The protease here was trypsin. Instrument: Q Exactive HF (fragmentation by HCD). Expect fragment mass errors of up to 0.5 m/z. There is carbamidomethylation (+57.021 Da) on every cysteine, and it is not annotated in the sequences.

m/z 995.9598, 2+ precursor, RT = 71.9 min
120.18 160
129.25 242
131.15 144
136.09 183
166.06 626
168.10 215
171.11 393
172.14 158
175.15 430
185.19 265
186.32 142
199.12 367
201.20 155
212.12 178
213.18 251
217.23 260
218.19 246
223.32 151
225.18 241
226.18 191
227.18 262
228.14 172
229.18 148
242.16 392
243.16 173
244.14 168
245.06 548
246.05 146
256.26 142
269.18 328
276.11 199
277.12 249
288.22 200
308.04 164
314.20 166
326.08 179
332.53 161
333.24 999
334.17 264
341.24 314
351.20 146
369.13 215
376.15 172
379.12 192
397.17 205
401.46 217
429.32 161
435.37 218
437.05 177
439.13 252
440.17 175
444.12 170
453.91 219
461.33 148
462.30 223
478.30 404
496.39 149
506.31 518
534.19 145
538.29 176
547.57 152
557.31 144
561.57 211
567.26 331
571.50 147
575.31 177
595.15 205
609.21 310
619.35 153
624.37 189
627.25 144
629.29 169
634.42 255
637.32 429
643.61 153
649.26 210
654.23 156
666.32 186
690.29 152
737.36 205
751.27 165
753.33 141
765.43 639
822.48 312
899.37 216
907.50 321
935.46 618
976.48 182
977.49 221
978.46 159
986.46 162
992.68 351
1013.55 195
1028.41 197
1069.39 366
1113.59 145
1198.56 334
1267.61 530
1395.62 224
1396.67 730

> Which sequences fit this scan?
1. VVGIHMQGLGCDEMLQGF 99%

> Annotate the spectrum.
333.24  y_3-H2O
1396.67  b_13
765.43  b_7
166.06  y_1
935.46  b_9
1267.61  b_12
506.31  b_5
637.32  b_6
478.30  a_5
171.11  a_2
199.12  b_2
992.68  b_10
341.24  a_4
822.48  b_8
369.13  b_4
737.36  a_7
120.18  Imm-F
619.35  b_6-H2O
351.20  y_3
256.26  b_3

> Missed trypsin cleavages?
No.

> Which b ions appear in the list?
b2, b3, b4, b5, b6, b7, b8, b9, b10, b12 and b13.

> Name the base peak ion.
m/z 333.24 is due to y_3-H2O, that is, the last 3 residues (QGF), charge 1+ after loss of water.

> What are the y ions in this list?
y1 and y3.